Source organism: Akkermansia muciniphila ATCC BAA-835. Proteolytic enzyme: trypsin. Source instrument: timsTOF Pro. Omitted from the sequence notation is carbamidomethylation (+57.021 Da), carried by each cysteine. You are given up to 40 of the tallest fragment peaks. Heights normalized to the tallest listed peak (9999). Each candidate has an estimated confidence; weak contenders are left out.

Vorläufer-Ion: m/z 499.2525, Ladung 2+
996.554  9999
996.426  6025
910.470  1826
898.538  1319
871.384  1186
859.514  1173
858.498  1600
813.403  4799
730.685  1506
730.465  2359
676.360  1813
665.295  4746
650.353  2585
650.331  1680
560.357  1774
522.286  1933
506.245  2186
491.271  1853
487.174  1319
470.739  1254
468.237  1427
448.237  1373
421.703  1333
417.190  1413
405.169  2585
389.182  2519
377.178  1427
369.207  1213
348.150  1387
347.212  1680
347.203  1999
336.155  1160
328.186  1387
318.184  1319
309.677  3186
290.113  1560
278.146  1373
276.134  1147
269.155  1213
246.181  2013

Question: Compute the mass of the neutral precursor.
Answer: In daltons, 996.490, from (m/z − 1.00728) × 2.

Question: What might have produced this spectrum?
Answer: SPYQFEVK
Confidence: 0.99
Not ruled out: none

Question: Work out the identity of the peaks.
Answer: y2 = 246.181 | b3 = 348.150 | y4 = 522.286 | y5 = 650.353 | y6 = 813.403 | y7 = 910.470

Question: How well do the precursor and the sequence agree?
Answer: Expected m/z 499.2531; deviation -1.2 ppm.